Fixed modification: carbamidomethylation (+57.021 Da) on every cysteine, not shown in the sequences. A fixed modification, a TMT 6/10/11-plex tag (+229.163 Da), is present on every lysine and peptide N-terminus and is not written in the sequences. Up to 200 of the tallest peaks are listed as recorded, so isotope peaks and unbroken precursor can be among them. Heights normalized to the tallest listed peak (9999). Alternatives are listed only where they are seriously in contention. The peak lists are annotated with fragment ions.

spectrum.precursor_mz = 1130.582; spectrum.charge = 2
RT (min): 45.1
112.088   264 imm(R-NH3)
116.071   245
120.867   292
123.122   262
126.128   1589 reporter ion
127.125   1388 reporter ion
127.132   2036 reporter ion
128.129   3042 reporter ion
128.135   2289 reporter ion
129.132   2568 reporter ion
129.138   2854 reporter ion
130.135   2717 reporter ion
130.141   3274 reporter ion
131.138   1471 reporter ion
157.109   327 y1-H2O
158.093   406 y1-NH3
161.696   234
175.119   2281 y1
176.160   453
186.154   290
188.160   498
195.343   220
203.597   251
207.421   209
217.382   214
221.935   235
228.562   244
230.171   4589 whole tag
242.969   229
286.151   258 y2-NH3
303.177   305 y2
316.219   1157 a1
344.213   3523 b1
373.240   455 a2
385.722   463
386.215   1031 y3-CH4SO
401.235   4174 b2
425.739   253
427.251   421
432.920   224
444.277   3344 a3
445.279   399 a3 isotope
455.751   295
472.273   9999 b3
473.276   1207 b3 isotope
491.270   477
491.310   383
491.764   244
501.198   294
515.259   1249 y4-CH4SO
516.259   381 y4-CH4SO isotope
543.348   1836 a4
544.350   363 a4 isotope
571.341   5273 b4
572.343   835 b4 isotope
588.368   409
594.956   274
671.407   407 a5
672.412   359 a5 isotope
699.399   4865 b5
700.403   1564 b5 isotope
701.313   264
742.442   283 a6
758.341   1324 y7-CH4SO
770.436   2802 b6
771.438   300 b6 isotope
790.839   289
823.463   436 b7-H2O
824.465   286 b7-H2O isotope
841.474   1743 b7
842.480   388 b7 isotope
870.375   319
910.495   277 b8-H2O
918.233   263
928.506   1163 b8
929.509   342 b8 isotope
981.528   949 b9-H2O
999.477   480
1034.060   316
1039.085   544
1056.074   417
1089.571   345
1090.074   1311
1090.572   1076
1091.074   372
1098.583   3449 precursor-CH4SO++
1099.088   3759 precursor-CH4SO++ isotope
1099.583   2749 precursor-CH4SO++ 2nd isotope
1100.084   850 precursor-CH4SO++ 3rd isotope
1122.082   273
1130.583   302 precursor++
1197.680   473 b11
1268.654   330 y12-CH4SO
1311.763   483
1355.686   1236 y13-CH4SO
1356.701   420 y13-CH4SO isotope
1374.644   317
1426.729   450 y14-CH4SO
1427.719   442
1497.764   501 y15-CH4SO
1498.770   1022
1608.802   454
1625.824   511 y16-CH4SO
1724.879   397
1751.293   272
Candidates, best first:
1) NGAVQAASAVVLQGGEEM[Oxidation]QR	very strong
Molecular formula: C90[13C]4H159N28[15N]O33S
Matched intensity: 85%
Backbone bonds with an ion: 11 of 19
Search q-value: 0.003
Taxon: Mus musculus
Precursor neutral mass: 2259.149 Da
Order taken from the database: A9-V11, L12-M18

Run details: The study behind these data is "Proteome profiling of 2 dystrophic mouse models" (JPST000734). The sample is from Mus musculus. The sample: strain: C57BL/6 background; material: tibialis anterior muscle; health: mixed: healthy and Duchenne muscular dystrophy models; time: 16 weeks of age; multiplexed genotypes: wild type, mdx, mdx52 (3 mice each); fraction: IEF fraction 53. Enzyme used for proteolysis: trypsin. The peptide ions were fragmented by HCD; the mass spectrometer was Q Exactive.